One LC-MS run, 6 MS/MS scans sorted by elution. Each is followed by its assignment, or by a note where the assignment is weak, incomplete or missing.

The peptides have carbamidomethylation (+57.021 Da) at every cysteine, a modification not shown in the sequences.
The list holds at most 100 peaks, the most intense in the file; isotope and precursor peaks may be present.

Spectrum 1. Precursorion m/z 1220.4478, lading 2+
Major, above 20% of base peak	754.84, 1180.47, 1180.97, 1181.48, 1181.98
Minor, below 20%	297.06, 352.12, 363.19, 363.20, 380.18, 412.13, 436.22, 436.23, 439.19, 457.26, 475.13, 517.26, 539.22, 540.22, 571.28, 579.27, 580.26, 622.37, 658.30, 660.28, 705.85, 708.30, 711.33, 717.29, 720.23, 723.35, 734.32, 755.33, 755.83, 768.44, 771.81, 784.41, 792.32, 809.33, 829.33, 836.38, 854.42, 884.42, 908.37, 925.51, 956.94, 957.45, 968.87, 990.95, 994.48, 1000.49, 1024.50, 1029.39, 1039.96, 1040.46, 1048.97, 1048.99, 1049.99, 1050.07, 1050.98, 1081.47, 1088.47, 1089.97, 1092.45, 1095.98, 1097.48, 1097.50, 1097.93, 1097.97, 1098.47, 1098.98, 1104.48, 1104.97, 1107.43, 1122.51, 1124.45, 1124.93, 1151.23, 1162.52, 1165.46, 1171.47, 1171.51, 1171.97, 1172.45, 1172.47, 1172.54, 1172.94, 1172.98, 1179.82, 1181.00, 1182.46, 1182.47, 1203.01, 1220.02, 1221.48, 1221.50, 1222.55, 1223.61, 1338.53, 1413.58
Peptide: LRGEDDY[Phospho]NMDENEAESETDK [medium, 75%] or LRGEDDYNMDENEAES[Phospho]ETDK [very low, 15%]
Fragment annotation (top candidate):
363.19	y3
571.28	b5
579.27	y5
708.30	y6
908.37	y8
1171.47	parent-98(2+)
1171.97	parent-98(2+)+i
1172.47	parent-98(2+)+2i
1172.98	parent-98(2+)+3i

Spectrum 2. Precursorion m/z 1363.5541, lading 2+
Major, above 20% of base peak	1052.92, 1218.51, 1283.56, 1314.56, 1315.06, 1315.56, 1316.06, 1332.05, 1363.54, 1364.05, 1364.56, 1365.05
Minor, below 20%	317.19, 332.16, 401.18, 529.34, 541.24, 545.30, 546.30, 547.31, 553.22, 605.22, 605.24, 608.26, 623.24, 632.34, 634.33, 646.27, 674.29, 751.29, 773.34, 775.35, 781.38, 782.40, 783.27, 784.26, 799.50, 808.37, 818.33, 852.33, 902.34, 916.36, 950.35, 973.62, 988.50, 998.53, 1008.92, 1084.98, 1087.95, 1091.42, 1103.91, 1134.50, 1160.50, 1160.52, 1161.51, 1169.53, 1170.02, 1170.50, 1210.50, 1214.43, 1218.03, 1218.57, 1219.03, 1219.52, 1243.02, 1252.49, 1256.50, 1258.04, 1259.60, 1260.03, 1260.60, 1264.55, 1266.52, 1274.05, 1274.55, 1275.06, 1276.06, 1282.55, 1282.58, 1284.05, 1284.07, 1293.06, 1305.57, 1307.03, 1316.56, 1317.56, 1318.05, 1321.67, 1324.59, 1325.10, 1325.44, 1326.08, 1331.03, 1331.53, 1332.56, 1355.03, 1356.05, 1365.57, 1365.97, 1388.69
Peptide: GSM[Oxidation]PAYSGNNMDKS[Phospho]DSELNSEVAAR [low, 50%] or GSM[Oxidation]PAYSGNNMDKSDS[Phospho]ELNSEVAAR [low, 40%]
Fragment annotation (top candidate):
317.19	y3
545.30	y5
605.24	b6-18
623.24	b6
632.34	y6
988.50	y9
1008.92	y18(2+)
1084.98	y20-98(2+)
1091.42	b20(2+)
1160.50	y21-18(2+)
1218.03	y22(2+)
1259.60	y12-98
1260.60	y12-98+i
1282.55	y23-18(2+)
1314.56	parent-98(2+)
1315.06	parent-98(2+)+i
1315.56	parent-98(2+)+2i
1316.06	parent-98(2+)+3i
1355.03	parent-17(2+)
1363.54	parent(2+)
1364.05	parent(2+)+i
1364.56	parent(2+)+2i
1365.05	parent(2+)+3i

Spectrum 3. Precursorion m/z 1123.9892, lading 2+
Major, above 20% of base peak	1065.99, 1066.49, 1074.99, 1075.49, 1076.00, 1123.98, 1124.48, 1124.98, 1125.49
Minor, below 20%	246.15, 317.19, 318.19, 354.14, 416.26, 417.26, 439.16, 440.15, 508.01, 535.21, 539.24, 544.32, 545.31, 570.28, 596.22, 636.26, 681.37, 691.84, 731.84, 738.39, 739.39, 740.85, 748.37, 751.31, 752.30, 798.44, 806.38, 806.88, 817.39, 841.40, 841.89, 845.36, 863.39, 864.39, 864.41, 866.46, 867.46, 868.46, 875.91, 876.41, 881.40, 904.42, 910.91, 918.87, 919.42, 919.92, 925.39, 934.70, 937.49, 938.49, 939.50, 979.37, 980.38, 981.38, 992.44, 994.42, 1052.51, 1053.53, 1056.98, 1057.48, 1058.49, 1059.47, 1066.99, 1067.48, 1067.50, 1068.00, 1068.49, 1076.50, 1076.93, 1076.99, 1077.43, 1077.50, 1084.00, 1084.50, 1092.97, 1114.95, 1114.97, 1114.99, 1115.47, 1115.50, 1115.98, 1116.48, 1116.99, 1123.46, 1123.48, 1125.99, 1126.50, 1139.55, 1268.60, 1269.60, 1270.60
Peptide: [Gln->pyro-Glu]-QSLSS[Phospho]ADNLESDAQGHQVAAR [fairly high, 85%] or [Gln->pyro-Glu]-QSLS[Phospho]SADNLESDAQGHQVAAR [very low, 10%]
Monoisotopic mass: 2245.9601 Da
Precursor mass error: +1.7 ppm
Explained intensity: 70%
Order taken from the database: Q1-S5, A6-D7, N8-L9, A20-R21
Fragment annotation (top candidate):
246.15	y2
317.19	y3
416.26	y4
439.16	LSS[Phospho]A internal
440.15	LSS[Phospho]A internal+i
539.24	b6-98
544.32	y5
570.28	y11(2+)
681.37	y6
738.39	y7
739.39	y7+i
748.37	y14(2+)
841.40	y16(2+)
866.46	y8
867.46	y8+i
875.91	y17-98(2+)
876.41	y17-98(2+)+i
881.40	b9-98
919.42	y18-98(2+)
919.92	y18-98(2+)+i
937.49	y9
938.49	y9+i
939.50	y9+2i
979.37	b9
980.38	b9+i
981.38	b9+2i
1052.51	y10
1059.47	y20-18(2+)
1074.99	parent-98(2+)
1075.49	parent-98(2+)+i
1076.00	parent-98(2+)+2i
1076.50	parent-98(2+)+3i
1114.99	parent-18(2+)
1115.47	parent-17(2+)
1115.98	parent-17(2+)+i
1116.48	parent-17(2+)+2i
1116.99	parent-17(2+)+3i
1123.98	parent(2+)
1124.48	parent(2+)+i
1124.98	parent(2+)+2i
1125.49	parent(2+)+3i
1139.55	y11
1268.60	y12
1269.60	y12+i
1270.60	y12+2i

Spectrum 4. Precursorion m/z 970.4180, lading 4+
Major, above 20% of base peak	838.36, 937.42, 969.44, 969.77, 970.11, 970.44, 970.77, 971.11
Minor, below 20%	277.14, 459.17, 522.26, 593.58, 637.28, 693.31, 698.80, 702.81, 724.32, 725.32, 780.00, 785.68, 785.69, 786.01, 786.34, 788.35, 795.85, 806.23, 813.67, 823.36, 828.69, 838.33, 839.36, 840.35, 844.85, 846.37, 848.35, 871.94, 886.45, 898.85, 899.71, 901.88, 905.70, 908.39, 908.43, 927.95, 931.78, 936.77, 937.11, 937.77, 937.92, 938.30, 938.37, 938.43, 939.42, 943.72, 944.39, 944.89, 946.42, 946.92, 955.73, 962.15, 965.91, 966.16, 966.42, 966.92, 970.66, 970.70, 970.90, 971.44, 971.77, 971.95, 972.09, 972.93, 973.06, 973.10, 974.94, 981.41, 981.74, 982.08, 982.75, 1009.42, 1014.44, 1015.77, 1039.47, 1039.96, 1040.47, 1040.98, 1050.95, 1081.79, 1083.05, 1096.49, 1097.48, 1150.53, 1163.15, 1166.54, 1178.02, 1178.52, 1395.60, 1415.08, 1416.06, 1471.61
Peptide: RTSDPSAAVNHVS[Phospho]STTSLGENYEDDDLVNSDEVM[Oxidation]K [very low, 35%] or RTSDPSAAVNHVSS[Phospho]TTSLGENYEDDDLVNSDEVM[Oxidation]K [very low, 20%] or RTSDPS[Phospho]AAVNHVSSTTSLGENYEDDDLVNSDEVM[Oxidation]K [very low, 15%] or RTSDPSAAVNHVSST[Phospho]TSLGENYEDDDLVNSDEVM[Oxidation]K [very low, 5%]
Fragment annotation (top candidate):
459.17	DDDL internal
522.26	y4
637.28	y5
693.31	b20(3+)
724.32	y6
725.32	y6+i
785.68	b22(3+)
786.01	b22(3+)+i
786.34	b22(3+)+2i
795.85	b15(2+)
838.36	y7
839.36	y7+i
846.37	b16(2+)
937.42	y8
943.72	b26(3+)
946.42	b18(2+)
946.92	b18(2+)+i
965.91	y16(2+)
966.16	parent-17(4+)
966.42	b19-17(2+)
966.92	b19-17(2+)+i
974.94	b19(2+)
981.41	b27(3+)
981.74	b27(3+)+i
982.08	b27(3+)+2i
1014.44	b28(3+)
1039.47	b20(2+)
1050.95	y18(2+)
1096.49	b21(2+)
1178.02	b22(2+)
1178.52	b22(2+)+i
1395.60	y12
1415.08	b26(2+)
1471.61	b27(2+)

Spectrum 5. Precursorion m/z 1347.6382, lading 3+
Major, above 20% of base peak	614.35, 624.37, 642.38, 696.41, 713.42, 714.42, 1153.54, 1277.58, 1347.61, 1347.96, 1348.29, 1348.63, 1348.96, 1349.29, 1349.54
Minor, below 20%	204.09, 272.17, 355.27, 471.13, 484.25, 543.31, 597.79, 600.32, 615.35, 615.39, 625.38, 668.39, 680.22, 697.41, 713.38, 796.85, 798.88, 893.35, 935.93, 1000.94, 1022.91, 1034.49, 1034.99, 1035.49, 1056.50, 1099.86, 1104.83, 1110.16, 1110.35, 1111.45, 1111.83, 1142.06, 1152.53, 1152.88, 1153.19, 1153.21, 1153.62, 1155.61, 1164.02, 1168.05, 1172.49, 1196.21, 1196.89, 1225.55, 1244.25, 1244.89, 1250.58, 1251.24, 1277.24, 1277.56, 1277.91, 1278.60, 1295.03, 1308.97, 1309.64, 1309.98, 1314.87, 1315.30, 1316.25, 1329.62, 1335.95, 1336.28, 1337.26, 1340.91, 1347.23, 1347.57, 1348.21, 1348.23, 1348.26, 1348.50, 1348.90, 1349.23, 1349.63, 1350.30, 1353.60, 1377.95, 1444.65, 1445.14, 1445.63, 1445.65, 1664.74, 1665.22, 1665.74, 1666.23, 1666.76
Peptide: IVVGSSVAPGNTAPSPSS[Phospho]PTSPTSDATTSLEM[Oxidation]NNPHAIPR [very low, 20%] or IVVGSSVAPGNTAPSPSSPTS[Phospho]PTSDATTSLEM[Oxidation]NNPHAIPR [very low, 15%] or IVVGSSVAPGNTAPS[Phospho]PSSPTSPTSDATTSLEM[Oxidation]NNPHAIPR [very low, 10%] or IVVGSSVAPGNTAPSPS[Phospho]SPTSPTSDATTSLEM[Oxidation]NNPHAIPR [very low, 5%]
Fragment annotation (top candidate):
272.17	y2
543.31	b6
597.79	y10(2+)
624.37	b7-18
625.38	b7-18+i
642.38	b7
713.42	b8
714.42	b8+i
1034.49	y19(2+)
1034.99	y19(2+)+i
1035.49	y19(2+)+2i
1153.62	b13
1444.65	y27(2+)
1664.74	y32(2+)

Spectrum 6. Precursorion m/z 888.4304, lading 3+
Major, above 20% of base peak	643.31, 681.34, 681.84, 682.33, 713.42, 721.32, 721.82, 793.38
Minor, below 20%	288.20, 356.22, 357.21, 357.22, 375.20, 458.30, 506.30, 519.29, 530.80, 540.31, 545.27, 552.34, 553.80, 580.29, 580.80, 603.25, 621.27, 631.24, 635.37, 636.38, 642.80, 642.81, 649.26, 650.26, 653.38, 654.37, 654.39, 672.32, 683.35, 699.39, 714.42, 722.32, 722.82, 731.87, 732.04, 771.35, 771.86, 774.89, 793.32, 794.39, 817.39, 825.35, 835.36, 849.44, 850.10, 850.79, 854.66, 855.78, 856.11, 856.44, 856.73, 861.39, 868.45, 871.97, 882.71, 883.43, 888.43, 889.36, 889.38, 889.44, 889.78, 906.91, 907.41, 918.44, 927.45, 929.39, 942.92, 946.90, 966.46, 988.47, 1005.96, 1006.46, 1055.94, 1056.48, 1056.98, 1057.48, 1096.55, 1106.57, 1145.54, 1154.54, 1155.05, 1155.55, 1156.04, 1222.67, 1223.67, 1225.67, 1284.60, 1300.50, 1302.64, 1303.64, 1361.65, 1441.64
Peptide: IEIPVTPTGQSVPS[Phospho]S[Phospho]PSIPGTPTLK [low, 45%] or IEIPVTPTGQSVPSS[Phospho]PS[Phospho]IPGTPTLK [very low, 25%] or IEIPVTPTGQSVPS[Phospho]SPS[Phospho]IPGTPTLK [very low, 15%]
Fragment annotation (top candidate):
356.22	b3
357.21	y7(2+)
357.22	b3+i
458.30	y4
540.31	y11-98(2+)
552.34	b5
580.29	y11-18(2+)
635.37	b6-18
653.38	b6
672.32	y13-98(2+)
713.42	y7
714.42	y7+i
721.32	y13(2+)
721.82	y13(2+)+i
855.78	parent-98(3+)
888.43	parent(3+)
906.91	y17(2+)
907.41	y17(2+)+i
1005.96	y19(2+)
1006.46	y19(2+)+i
1056.48	y20(2+)
1056.98	y20(2+)+i
1057.48	y20(2+)+2i
1106.57	b11-17
1145.54	y22-18(2+)
1154.54	y22(2+)
1155.05	y22(2+)+i
1155.55	y22(2+)+2i
1222.67	b12
1223.67	b12+i
1441.64	y13

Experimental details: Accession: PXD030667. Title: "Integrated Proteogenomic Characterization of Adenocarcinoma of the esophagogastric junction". Sample: Homo sapiens. Tissue ground in liquid nitrogen, Triton X-100 lysis, TCA precipitation, trypsin digestion; IMAC phosphopeptide enrichment for phosphoproteome; nanoElute nanoLC on 25 cm C18 column, timsTOF Pro in PASEF mode. Cleaved with trypsin.